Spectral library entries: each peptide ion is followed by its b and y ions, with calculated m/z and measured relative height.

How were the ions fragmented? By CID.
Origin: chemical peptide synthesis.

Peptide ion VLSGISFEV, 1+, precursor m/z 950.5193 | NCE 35
833.440 (100) (b8)
704.398 (35) (b7)
738.367 (29) (y7)
470.297 (19) (b5)
557.329 (8) (b6)
651.335 (7) (y6)
357.213 (7) (b4)
481.229 (6) (y4)
851.451 (5) (y8)
594.313 (2) (y5)
394.197 (1) (y3)
300.192 (1) (b3)

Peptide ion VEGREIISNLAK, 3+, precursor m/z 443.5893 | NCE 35
550.825 (100) (y10++)
615.346 (99) (y11++)
532.309 (29) (y5)
229.118 (18) (b2)
645.393 (16) (y6)
684.367 (12) (b6)
399.229 (11) (b7++)
342.687 (10) (b6++)
323.200 (8) (y6++)
147.113 (5) (y1)
556.309 (4) (b10++)
218.150 (3) (y2)
571.283 (3) (b5)
286.140 (3) (b3)
286.145 (3) (b5++)
331.234 (3) (y3)
379.742 (3) (y7++)
499.767 (2) (b9++)
591.828 (2) (b11++)
266.658 (1) (y5++)
797.452 (1) (b7)
522.314 (1) (y9++)
887.520 (1) (y8)
223.142 (1) (y4++)
221.624 (1) (b4++)
758.477 (1) (y7)
998.527 (1) (b9)
166.121 (1) (y3++)
1111.611 (1) (b10)
442.241 (1) (b4)
442.745 (1) (b8++)
884.484 (1) (b8)

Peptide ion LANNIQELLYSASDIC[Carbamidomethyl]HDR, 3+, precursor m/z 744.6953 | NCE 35
853.894 (100) (y14++)
1024.479 (80) (y17++)
910.436 (32) (y15++)
967.457 (26) (y16++)
789.865 (22) (y13++)
1059.997 (20) (y18++)
1060.448 (20) (y9)
725.343 (14) (y12++)
526.298 (7) (b5)
612.259 (7) (y10++)
668.801 (5) (y11++)
902.378 (4) (y7)
700.320 (4) (y5)
530.727 (4) (y9++)
973.416 (3) (y8)
413.214 (3) (b4)
350.663 (3) (y5++)
587.235 (3) (y4)
1029.484 (3) (b18++)
1009.568 (2) (b9)
1223.511 (2) (y10)
815.346 (2) (y6)
654.357 (2) (b6)
299.171 (1) (b3)
487.211 (1) (y8++)
427.205 (1) (y3)
896.484 (1) (b8)
290.146 (1) (y2)
783.400 (1) (b7)
1172.631 (1) (b10)
1336.595 (1) (y11)
451.693 (1) (y7++)
1532.759 (1) (b14)
408.177 (1) (y6++)
1330.700 (1) (b12)
1645.843 (1) (b15)
1417.732 (1) (b13)
294.121 (1) (y4++)
1259.663 (1) (b11)
1578.722 (1) (y13)
1449.679 (1) (y12)
214.106 (1) (y3++)
1706.780 (1) (y14)

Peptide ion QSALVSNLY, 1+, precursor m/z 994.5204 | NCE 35
813.446 (100) (b8)
700.362 (27) (b7)
779.430 (21) (y7)
499.287 (20) (b5)
595.309 (11) (y5)
708.393 (11) (y6)
496.240 (11) (y4)
586.320 (5) (b6)
400.219 (3) (b4)
866.462 (2) (y8)
409.208 (2) (y3)
295.165 (1) (y2)
287.135 (1) (b3)

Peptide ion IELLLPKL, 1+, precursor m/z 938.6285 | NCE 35
357.250 (100) (y3)
469.302 (73) (b4)
696.502 (46) (y6)
356.218 (40) (b3)
582.386 (36) (b5)
470.334 (25) (y4)
583.418 (14) (y5)
825.544 (10) (y7)
807.534 (10) (b7)
679.439 (4) (b6)

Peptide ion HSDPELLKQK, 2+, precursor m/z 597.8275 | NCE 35
855.530 (100) (y7)
340.125 (48) (b3)
340.156 (48) (b6++)
920.484 (39) (b8)
970.557 (29) (y8)
566.221 (25) (b5)
792.389 (21) (b7)
524.775 (20) (b9++)
516.350 (20) (y4)
1057.589 (17) (y9)
529.298 (14) (y9++)
225.098 (12) (b2)
403.266 (9) (y3)
1048.542 (9) (b9)
275.171 (7) (y2)
679.305 (6) (b6)
629.434 (6) (y5)
428.269 (6) (y7++)
758.477 (3) (y6)
437.178 (2) (b4)
485.782 (1) (y8++)
396.698 (1) (b7++)
315.221 (1) (y5++)

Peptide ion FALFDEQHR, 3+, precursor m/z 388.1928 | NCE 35
472.733 (100) (y7++)
508.251 (90) (y8++)
219.113 (60) (b2)
684.306 (12) (y5)
332.197 (6) (b3)
312.178 (5) (y2)
569.279 (4) (y4)
220.622 (4) (y3++)
594.292 (4) (b5)
440.236 (3) (y3)
831.374 (2) (y6)
479.265 (1) (b4)
723.335 (1) (b6)
494.730 (1) (b8++)
156.593 (1) (y2++)
342.657 (1) (y5++)
851.393 (1) (b7)
285.143 (1) (y4++)
944.458 (1) (y7)

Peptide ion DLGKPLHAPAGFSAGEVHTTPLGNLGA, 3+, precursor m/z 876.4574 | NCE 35
1099.074 (100) (b22++)
641.362 (81) (y7)
832.468 (54) (b8)
824.428 (34) (b17++)
681.862 (32) (b14++)
849.926 (22) (y18++)
1107.569 (21) (y23++)
980.516 (19) (y10)
646.343 (19) (b13++)
898.452 (16) (y19++)
1265.648 (16) (y13)
774.894 (16) (b16++)
624.372 (15) (b6)
1127.584 (13) (b23++)
814.407 (11) (y17++)
742.409 (11) (y8)
1079.584 (11) (y11)
933.971 (11) (y20++)
943.481 (10) (b19++)
1042.532 (10) (b21++)
431.225 (10) (y5)
710.373 (10) (b15++)
761.430 (9) (b7)
602.827 (8) (b12++)
843.457 (7) (y9)
1336.686 (6) (y14)
1241.148 (4) (b25++)
1204.647 (4) (b12)
633.328 (4) (y13++)
1200.127 (4) (y25++)
1208.627 (3) (y12)
1057.579 (3) (b11)
544.309 (3) (y6)
712.362 (3) (y15++)
414.235 (3) (b4)
1291.679 (3) (b13)
374.203 (2) (y4)
1002.500 (2) (y21++)
529.293 (2) (b11++)
929.520 (2) (b9)
500.782 (2) (b10++)
1423.718 (2) (y15)
1000.557 (2) (b10)
260.160 (2) (y3)
416.737 (2) (b8++)
381.219 (1) (b7++)
1362.716 (1) (b14)
540.296 (1) (y11++)
1269.659 (1) (b26++)
465.264 (1) (b9++)
604.817 (1) (y12++)
1256.669 (1) (y26++)
511.287 (1) (b5)
1171.616 (1) (y24++)
1627.807 (1) (y17)
286.140 (1) (b3)
1548.781 (1) (b16)
1885.956 (1) (b19)
1795.897 (1) (y19)
1784.908 (1) (b18)
256.147 (1) (b5++)
490.762 (1) (y10++)
1570.786 (1) (y16)

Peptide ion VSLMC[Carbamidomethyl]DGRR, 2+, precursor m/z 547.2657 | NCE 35
388.242 (100) (y3)
794.340 (98) (y6)
397.673 (95) (y6++)
497.731 (87) (y8++)
300.192 (78) (b3)
919.412 (57) (b8)
454.215 (48) (y7++)
175.119 (44) (y1)
706.290 (35) (b6)
503.268 (18) (y4)
187.108 (16) (b2)
460.210 (15) (b8++)
431.232 (14) (b4)
332.153 (11) (y5++)
663.299 (10) (y5)
763.311 (7) (b7)
591.263 (5) (b5)
331.220 (3) (y2)
252.138 (3) (y4++)
907.424 (2) (y7)
994.456 (1) (y8)

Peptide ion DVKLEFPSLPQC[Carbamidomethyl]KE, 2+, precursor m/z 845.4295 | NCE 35
958.466 (100) (y8)
787.916 (91) (y13++)
661.297 (88) (y5)
1105.535 (51) (y9)
738.382 (44) (y12++)
1029.562 (44) (b9)
732.393 (34) (b6)
1234.577 (27) (y10)
1347.661 (25) (y11)
771.903 (20) (b13++)
585.324 (18) (b5)
1414.703 (15) (b12)
707.855 (11) (b12++)
774.381 (11) (y6)
456.282 (10) (b4)
436.186 (8) (y3)
861.413 (6) (y7)
1254.673 (5) (b11)
916.477 (4) (b8)
276.155 (3) (y2)
829.445 (3) (b7)
515.284 (3) (b9++)
343.198 (2) (b3)
564.245 (2) (y4)
1126.614 (2) (b10)
674.334 (1) (y11++)
1475.756 (1) (y12)
553.271 (1) (y9++)
415.226 (1) (b7++)
1542.798 (1) (b13)
431.210 (1) (y7++)

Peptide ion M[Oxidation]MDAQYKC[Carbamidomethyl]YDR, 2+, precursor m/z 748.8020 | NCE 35
613.240 (100) (y4)
904.398 (67) (y6)
741.335 (55) (y5)
552.251 (53) (y8++)
1103.494 (42) (y8)
394.110 (34) (b3)
1032.457 (33) (y7)
1322.485 (29) (b10)
453.209 (23) (y3)
279.083 (21) (b2)
609.764 (18) (y9++)
675.284 (17) (y10++)
593.206 (16) (b5)
1218.521 (16) (y9)
1044.395 (15) (b8)
756.269 (12) (b6)
465.147 (10) (b4)
661.746 (8) (b10++)
884.364 (6) (b7)
290.146 (5) (y2)
604.233 (5) (b9++)
516.732 (5) (y7++)
1207.458 (5) (b9)
1349.561 (2) (y10)
371.171 (2) (y5++)

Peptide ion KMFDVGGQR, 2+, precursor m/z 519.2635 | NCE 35
778.384 (100) (y7)
909.425 (88) (y8)
417.220 (52) (y4)
631.316 (32) (y6)
621.307 (12) (b5)
260.143 (9) (b2)
175.119 (8) (y1)
360.199 (7) (y3)
407.211 (7) (b3)
863.408 (4) (b8)
455.216 (4) (y8++)
678.328 (2) (b6)
303.178 (2) (y2)
516.289 (1) (y5)
735.349 (1) (b7)
316.162 (1) (y6++)
339.668 (1) (b6++)
432.208 (1) (b8++)
368.178 (1) (b7++)
209.114 (1) (y4++)
522.238 (1) (b4)
311.157 (1) (b5++)